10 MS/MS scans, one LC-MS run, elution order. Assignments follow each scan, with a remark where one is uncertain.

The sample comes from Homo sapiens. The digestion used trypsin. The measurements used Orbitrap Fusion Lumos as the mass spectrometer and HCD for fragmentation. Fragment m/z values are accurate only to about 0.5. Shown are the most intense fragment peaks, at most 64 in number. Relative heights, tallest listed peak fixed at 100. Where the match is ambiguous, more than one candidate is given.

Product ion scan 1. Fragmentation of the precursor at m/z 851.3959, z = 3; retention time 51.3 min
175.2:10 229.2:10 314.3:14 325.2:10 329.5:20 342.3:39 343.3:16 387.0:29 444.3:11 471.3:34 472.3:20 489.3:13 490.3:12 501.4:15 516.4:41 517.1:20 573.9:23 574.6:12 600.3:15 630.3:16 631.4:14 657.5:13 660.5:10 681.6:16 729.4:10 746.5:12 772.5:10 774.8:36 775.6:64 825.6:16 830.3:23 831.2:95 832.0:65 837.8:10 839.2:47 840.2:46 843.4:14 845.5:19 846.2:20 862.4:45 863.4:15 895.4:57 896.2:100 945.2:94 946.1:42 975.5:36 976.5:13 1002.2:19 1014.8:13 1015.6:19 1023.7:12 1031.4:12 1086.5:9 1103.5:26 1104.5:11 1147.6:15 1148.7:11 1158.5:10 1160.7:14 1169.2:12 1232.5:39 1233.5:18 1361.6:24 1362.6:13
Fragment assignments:
175.2 y1 +R
501.4 y5
657.5 y6 +R
329.5 y6++
772.5 y7 +D
444.3 y8++ +D
1031.4 y10 +GS
516.4 y10++
573.9 y11++ +D
746.5 y14++ +MVD
774.8 y15++ +G
517.1 y15+++
839.2 y16++ +Q
895.4 y17++ +L
945.2 y18++ +V
1023.7 y19++ +R[Deamidated]
1169.2 y22++ +GSF
489.3 b5-H2O
845.5 p-H2O+++
Suggested sequence: QSGSFR[Deamidated]VLQGMVDDGSDDRPAGTR
P(correct): 0.90
Modified residues: citrullination on R6
Calculated mass: 2551.1721 Da
Intensity explained: 30%

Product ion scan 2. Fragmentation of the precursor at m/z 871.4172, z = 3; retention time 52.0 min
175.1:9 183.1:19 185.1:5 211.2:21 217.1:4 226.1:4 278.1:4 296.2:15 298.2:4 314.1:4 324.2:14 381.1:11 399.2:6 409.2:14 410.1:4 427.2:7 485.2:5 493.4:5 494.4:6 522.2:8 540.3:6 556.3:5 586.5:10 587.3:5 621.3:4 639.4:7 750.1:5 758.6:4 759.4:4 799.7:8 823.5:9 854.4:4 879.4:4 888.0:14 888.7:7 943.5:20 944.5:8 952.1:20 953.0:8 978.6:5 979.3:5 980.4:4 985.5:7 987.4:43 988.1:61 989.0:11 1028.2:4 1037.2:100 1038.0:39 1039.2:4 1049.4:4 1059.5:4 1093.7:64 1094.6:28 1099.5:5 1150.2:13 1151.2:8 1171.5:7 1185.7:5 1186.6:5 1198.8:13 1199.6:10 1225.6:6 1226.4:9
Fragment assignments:
175.1 y1 +R
985.5 y8
493.4 y8++
1171.5 y10 +AN[Deamidated]
823.5 y14++
888.0 y15++ +E
952.1 y16++ +Q
987.4 y17++ +A
1037.2 y18++ +V
1093.7 y19++ +I
1150.2 y20++ +I
1198.8 y21++ +P
217.1 b2 +ES
314.1 b3 +P
427.2 b4 +I
540.3 b5 +I
296.2 b3-H2O
409.2 b4-H2O
522.2 b5-H2O
621.3 b6-H2O
586.5 y10++ or y15-H2O+++
410.1 b4-H2O iso1
Suggested sequence: ESPIIVAQEETEDAN[Deamidated]EEAPLRDR
P(correct): 0.95
Modified residues: deamidation on N15
Calculated mass: 2611.2249 Da
Intensity explained: 48%

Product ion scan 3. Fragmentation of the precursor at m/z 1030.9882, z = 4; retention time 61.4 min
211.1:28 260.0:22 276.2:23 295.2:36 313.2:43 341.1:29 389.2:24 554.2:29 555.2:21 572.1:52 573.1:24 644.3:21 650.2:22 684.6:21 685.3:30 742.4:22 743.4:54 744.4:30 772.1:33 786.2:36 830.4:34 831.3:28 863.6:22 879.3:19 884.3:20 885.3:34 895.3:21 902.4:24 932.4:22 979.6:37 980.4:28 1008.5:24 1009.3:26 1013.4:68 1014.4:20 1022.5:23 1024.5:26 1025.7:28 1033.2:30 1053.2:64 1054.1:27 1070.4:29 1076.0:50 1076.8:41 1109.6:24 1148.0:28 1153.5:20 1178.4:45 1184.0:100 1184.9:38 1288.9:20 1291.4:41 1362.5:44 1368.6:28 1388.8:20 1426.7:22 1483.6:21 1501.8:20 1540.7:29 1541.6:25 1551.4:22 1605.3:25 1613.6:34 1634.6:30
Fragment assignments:
276.2 y2 +EK
389.2 y3 +L
743.4 y7
830.4 y8 +S
1024.5 y10 +GH
1153.5 y11 +E
1368.6 y14 +GGT
1483.6 y15 +D
742.4 y15++
1540.7 y16 +G
979.6 y19++ +C[Carbamidomethyl]EQ
1053.2 y20++ +F
1109.6 y21++ +L
1288.9 y24++ +ETQ
1388.8 y26++ +SL
1613.6 y30++
1076.0 y30+++
260.0 b3 +SGD
572.1 b6 +PSQ
895.3 b9 +PLL
1008.5 b19++
554.2 b6-H2O
573.1 b6 iso1
744.4 y7 iso1
1541.6 y16 iso1
Suggested sequence: SGDPSQPLLPQHSSLETQLFC[Carbamidomethyl]EQGDGGTEGHSPSGILEK picked at isotope +1
P(correct): 0.90
Modified residues: carbamidomethylation on C21
Calculated mass: 4118.9127 Da
Intensity explained: 38%

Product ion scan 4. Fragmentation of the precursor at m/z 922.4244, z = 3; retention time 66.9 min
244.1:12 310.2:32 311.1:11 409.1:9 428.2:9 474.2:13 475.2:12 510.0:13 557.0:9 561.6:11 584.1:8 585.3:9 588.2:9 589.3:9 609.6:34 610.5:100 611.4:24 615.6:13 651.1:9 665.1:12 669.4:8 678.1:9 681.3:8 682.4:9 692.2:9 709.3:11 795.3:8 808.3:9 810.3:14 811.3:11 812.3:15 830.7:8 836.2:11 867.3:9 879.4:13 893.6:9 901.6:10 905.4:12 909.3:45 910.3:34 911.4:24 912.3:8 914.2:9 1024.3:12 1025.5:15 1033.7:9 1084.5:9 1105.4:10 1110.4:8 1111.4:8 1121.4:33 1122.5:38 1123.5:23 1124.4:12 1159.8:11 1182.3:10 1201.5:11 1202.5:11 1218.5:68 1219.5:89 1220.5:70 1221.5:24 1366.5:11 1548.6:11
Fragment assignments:
310.2 y2 +YK
1025.5 y9
1122.5 y10 +P
1219.5 y11 +P
610.5 y11++
1366.5 y12 +F
1110.4 b9
665.1 b11++ +FA
1201.5 y11-H2O
474.2 b4-H2O
1123.5 y10 iso1
1220.5 y11 iso1
Suggested sequence: FSKEEVDQM[Oxidation]FAAFPPDVTGN[Deamidated]LDYK
P(correct): 0.30
Other contenders: FSKEEVDQ[Deamidated]M[Oxidation]FAAFPPDVTGNLDYK, probability 0.25; anything else, probability 0.45
Same sequence; the site is what is uncertain.

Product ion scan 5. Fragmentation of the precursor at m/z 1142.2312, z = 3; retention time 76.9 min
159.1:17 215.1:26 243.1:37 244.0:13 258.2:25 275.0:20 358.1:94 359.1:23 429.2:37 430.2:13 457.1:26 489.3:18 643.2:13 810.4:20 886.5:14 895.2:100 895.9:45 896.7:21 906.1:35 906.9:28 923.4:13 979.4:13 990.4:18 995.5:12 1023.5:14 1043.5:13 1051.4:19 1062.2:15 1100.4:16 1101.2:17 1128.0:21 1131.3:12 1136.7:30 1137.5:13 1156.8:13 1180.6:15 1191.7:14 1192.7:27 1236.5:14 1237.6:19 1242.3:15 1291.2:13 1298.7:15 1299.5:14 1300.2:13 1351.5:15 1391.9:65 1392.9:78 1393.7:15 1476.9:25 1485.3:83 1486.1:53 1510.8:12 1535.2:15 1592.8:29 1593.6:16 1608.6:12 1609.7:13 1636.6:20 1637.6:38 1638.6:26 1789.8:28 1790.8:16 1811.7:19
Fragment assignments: -
Suggested sequence: no confident match

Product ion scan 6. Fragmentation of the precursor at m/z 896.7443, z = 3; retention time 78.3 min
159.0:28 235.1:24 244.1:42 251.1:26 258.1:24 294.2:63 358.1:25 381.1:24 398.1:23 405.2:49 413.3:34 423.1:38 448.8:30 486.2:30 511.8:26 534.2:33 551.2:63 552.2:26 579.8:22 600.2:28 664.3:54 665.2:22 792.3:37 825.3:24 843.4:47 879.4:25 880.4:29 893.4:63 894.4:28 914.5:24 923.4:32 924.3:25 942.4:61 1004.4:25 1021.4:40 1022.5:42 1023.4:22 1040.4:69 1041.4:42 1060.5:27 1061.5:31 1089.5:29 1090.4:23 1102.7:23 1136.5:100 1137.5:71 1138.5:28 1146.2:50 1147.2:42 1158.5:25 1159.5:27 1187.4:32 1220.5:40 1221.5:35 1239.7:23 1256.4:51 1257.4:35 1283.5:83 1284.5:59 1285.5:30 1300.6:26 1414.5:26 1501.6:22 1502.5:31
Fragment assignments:
294.2 y2 +FK
423.1 y3 +E
551.2 y4 +Q
664.3 y5 +I
792.3 y6 +Q
893.4 y7 +T
1021.4 y8 +Q
1136.5 y9 +D
1283.5 y10 +F
1414.5 y11 +M
1501.6 y12 +S
258.1 b2 +RT
486.2 b4 +VE
244.1 b4++
600.2 b6 +GG
1040.4 b10
1187.4 b11 +F
843.4 b9-H3PO4
942.4 b10-H3PO4
1089.5 b11-H3PO4
1060.5 b19-H2O++
825.3 y13++ or b15-H2O++
1004.4 y8-NH3 or b18-NH3++
552.2 y4 iso1
665.2 y5 iso1
894.4 y7 iso1
1041.4 b10 iso1
1090.4 b11-H3PO4 iso1
1137.5 y9 iso1
1284.5 y10 iso1
Suggested sequence: RTVEGGS[Phospho]SSVFSMFDQTQIQEFK
P(correct): 0.65
Other contenders: RTVEGGSS[Phospho]SVFSMFDQTQIQEFK, probability 0.30
Same sequence; the site is what is uncertain.

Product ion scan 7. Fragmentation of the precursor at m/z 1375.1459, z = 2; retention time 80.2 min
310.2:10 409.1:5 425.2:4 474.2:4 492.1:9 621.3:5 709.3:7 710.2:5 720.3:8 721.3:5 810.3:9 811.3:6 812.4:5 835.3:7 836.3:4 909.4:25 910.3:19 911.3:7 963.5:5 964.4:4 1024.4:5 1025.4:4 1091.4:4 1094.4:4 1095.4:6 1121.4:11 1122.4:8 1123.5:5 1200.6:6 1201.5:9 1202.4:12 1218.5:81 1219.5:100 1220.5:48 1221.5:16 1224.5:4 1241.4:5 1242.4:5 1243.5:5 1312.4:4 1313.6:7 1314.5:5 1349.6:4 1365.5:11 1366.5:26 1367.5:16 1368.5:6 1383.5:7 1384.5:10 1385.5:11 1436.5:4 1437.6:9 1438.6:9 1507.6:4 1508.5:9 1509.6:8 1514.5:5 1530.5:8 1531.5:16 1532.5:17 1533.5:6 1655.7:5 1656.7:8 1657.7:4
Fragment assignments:
310.2 y2 +YK
425.2 y3 +D
709.3 y6 +GNL
810.3 y7 +T
909.4 y8 +V
1024.4 y9 +D
1121.4 y10 +P
1218.5 y11 +P
1365.5 y12 +F
1436.5 y13 +A
1507.6 y14 +A
492.1 b4
621.3 b5 +E
720.3 b6 +V
835.3 b7 +D
1095.4 b9 +Q[Deamidated]M
1242.4 b10 +F
1313.6 b11 +A
1384.5 b12 +A
1531.5 b13 +F
1200.6 y11-H2O
1201.5 y11-NH3
474.2 b4-H2O
1224.5 b10-H2O
1514.5 b13-NH3
721.3 b6 iso1
836.3 b7 iso1
1122.4 y10 iso1
1243.5 b10 iso1
1314.5 b11 iso1
1385.5 b12 iso1
1532.5 b13 iso1
Suggested sequence: FSKEEVDQ[Deamidated]MFAAFPPDVTGNLDYK
P(correct): 0.40
Other contenders: FSKEEVDQMFAAFPPDVTGN[Deamidated]LDYK, probability 0.10; anything else, probability 0.50
Same sequence; the site is what is uncertain.

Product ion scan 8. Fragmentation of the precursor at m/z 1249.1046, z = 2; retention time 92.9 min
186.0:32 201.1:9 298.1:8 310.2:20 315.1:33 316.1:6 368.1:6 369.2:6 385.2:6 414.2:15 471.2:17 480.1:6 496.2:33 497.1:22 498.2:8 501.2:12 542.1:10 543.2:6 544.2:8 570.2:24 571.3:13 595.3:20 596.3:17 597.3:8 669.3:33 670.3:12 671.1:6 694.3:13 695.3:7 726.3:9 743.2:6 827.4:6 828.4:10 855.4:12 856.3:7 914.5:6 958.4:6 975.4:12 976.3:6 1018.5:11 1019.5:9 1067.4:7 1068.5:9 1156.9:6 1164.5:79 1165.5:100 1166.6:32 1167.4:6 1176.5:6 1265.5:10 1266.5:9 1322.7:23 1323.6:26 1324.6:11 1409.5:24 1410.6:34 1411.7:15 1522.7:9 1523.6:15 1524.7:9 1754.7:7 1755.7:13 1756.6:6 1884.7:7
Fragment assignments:
310.2 y2 +YK
496.2 y3 +W
595.3 y4 +V
694.3 y5 +V
1067.4 y8 +PFE
1164.5 y9 +P
1265.5 y10 +T
1322.7 y11 +G
1409.5 y12 +S
1522.7 y13 +L
1754.7 y15 +CE
186.0 b2 +NA
315.1 b3 +E
414.2 b4 +V
501.2 b5 +S
743.2 b7 +LE
975.4 b9 +CE
298.1 b3-NH3
726.3 b7-NH3
828.4 b8-H2O
958.4 b9-NH3
1884.7 b18-H2O
695.3 y5 iso1
976.3 b9 iso1
1266.5 y10 iso1
Suggested sequence: NAEVSLECELSGTPPFEVVWYK
P(correct): 0.99
Modified residues: none
Calculated mass: 2496.1883 Da
Intensity explained: 43%

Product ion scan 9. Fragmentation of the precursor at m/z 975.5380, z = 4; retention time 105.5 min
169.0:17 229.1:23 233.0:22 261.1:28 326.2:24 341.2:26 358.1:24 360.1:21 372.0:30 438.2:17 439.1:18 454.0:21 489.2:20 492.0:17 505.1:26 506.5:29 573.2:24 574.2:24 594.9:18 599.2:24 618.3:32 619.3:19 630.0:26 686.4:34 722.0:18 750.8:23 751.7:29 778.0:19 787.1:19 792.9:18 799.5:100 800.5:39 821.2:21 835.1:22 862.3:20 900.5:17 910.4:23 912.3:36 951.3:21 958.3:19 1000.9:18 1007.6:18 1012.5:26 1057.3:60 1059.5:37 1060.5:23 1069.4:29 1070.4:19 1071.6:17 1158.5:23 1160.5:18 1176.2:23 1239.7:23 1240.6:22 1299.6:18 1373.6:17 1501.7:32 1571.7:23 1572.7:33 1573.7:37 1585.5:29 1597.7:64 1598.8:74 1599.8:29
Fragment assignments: -
Suggested sequence: unidentified

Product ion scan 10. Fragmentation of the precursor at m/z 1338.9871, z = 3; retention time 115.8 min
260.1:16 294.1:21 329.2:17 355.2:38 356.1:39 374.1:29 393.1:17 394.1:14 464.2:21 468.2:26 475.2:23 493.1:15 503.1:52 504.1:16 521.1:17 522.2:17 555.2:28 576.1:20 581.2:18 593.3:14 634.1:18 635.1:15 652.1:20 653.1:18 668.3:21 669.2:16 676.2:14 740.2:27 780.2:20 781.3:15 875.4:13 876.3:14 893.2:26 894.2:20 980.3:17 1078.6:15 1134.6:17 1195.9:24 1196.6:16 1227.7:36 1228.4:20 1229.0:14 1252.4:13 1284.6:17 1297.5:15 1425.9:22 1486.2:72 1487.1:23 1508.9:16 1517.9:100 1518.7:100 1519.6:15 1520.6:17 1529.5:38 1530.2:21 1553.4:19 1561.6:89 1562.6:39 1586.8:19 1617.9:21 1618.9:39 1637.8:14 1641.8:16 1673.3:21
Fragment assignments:
294.1 y2 +M[Oxidation]K
393.1 y3 +V
464.2 y4 +A
593.3 y5 +E
740.2 y6 +F
1134.6 y20++
1227.7 y22++ +SV
1284.6 y23++ +I
1517.9 y27++
1561.6 y28++ +S
1617.9 y29++ +L
374.1 b3 +EED
521.1 b4 +F
652.1 b5 +M
780.2 b6 +Q
893.2 b7 +L
980.3 b8 +S
1637.8 b29++
1508.9 y27-H2O++
356.1 b3-H2O
503.1 b4-H2O
634.1 b5-H2O
875.4 b7-H2O
493.1 a4
876.3 b7-NH3 or y15++
504.1 b4-H2O iso1
Suggested sequence: EEDFMQLSPQELISVISNDSLNVEKEEAVFEAVM[Oxidation]K picked at isotope +1
P(correct): 0.85
Other contenders: anything else, probability 0.15
Modified residues: oxidation on M34
Calculated mass: 4012.9173 Da
Intensity explained: 44%